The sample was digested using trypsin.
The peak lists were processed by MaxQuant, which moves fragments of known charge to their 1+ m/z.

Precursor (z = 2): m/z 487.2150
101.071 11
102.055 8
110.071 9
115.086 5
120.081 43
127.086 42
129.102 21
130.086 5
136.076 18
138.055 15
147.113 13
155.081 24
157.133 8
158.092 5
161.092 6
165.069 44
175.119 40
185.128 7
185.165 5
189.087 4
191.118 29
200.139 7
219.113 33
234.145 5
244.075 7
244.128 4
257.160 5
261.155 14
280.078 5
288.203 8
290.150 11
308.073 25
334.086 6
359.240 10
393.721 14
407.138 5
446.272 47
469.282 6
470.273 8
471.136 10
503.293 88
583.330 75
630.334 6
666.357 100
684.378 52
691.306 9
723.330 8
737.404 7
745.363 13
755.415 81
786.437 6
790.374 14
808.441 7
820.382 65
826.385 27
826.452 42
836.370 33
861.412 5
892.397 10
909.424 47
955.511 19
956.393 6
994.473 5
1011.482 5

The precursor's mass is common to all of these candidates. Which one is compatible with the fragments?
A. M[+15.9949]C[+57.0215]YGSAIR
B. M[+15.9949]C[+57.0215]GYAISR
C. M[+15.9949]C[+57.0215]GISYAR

A, peptide M[+15.9949]C[+57.0215]YGSAIR. b and y ions matched to peaks: 9 for A, 5 for B and 4 for C.

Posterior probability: 0.99
Fragment ions: 136.076 is imm Y | 158.092 is y_1-NH3 | 175.119 is y_1 | 244.075 is b_2-CH4SO | 280.078 is a_2 | 288.203 is y_2 | 308.073 is b_2 | 359.240 is y_3 | 407.138 is b_3-CH4SO | 446.272 is y_4 | 471.136 is b_3 | 503.293 is y_5 | 666.357 is y_6 | 826.385 is y_7